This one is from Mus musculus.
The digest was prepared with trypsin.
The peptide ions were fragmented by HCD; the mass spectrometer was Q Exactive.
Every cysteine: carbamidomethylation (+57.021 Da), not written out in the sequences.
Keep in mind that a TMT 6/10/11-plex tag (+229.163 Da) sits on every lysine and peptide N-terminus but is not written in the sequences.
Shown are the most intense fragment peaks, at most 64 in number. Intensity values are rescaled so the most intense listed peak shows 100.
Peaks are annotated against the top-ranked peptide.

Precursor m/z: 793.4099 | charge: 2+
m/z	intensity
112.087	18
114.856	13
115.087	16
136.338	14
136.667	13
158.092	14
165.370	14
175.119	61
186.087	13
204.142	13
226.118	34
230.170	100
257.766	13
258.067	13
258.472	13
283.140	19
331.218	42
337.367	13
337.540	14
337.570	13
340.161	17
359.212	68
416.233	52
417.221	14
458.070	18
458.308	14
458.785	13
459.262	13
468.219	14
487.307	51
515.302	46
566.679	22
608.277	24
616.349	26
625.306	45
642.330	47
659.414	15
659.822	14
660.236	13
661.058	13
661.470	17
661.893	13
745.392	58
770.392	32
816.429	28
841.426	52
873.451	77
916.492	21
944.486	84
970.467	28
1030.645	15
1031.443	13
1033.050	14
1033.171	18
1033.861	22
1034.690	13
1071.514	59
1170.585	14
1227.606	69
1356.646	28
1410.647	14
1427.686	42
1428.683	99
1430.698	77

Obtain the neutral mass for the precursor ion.
The value is 1584.805 Da, the product of (m/z − 1.00728) and 2.

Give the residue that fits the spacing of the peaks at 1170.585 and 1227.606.
A difference of 57.021 is observed; it matches glycine (G), residue mass 57.021.

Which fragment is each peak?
{"y1 +R": 175.119, "y4 +GGQ": 417.221, "y6 +PQ": 642.330, "y8 +GA": 770.392, "y9 +A": 841.426, "y10 +E": 970.467, "y11 +T": 1071.514, "y12 +V": 1170.585, "y13 +G": 1227.606, "b1 +E": 359.212, "b2 +G": 416.233, "b3 +V": 515.302, "b4 +T": 616.349, "b5 +E": 745.392, "b6 +A": 816.429, "b7 +G": 873.451, "b8 +A": 944.486, "y1-NH3": 158.092, "y6-NH3": 625.306, "a1": 331.218, "a3": 487.307, "a8": 916.492, "internal QG": 186.087, "internal PQ": 226.118, "internal PQG": 283.140, "internal PQGG": 340.161, "internal PQGGQ": 468.219, "imm R-NH3": 112.087, "tag ion": 230.170}

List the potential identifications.
EGVTEAGAPQGGQR
Confidence: very strong

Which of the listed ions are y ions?
y1, y4, y6, y8, y9, y10, y11, y12 and y13.